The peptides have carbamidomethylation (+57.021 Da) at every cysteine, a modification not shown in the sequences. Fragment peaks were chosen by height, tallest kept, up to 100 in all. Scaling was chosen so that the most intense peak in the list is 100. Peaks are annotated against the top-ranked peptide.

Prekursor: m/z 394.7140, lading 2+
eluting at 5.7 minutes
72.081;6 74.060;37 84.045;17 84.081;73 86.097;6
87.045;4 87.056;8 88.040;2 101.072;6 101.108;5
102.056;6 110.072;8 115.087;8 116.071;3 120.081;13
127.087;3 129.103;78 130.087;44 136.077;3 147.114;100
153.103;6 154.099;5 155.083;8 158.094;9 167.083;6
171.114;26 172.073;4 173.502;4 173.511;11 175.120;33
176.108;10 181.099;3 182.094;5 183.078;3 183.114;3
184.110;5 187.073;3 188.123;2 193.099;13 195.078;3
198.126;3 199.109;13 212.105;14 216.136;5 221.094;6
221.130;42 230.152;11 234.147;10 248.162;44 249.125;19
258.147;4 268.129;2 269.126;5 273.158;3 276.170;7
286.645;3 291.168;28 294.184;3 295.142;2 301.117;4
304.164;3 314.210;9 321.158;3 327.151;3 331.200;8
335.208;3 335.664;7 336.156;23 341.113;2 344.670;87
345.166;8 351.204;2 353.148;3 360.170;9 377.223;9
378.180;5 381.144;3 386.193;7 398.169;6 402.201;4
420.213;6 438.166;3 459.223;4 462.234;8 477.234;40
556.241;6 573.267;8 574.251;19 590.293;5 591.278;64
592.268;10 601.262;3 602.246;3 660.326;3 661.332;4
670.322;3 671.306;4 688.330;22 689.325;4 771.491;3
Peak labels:
  147.11 y1
  234.15 y2
  331.20 y3
  660.33 y6
  129.10 y1-H2O
  130.09 y1-NH3
  216.14 y2-H2O
  183.11 b2-NH3
  101.11 a1
  84.05 immonium E-H2O
  84.08 immonium K-NH3
  102.06 immonium E
Suggested sequence: KAEEPSK (95%)
Mods: none
Formula: C33H57N9O13
Calculated mass: 787.4076 Da
Mass error: +7.4 ppm
Bonds covered: 4 of 6
Protein: Enhancer of translation termination 1 (ETT1, Q08421)
Organism: Saccharomyces cerevisiae
Precursor neutral mass: 787.413 Da
Stretches of unproven order: A2-E4

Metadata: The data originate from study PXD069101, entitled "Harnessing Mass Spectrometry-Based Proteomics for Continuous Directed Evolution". Organism of origin: Saccharomyces cerevisiae. The digesting enzyme was trypsin. Fragmentation was done with HCD.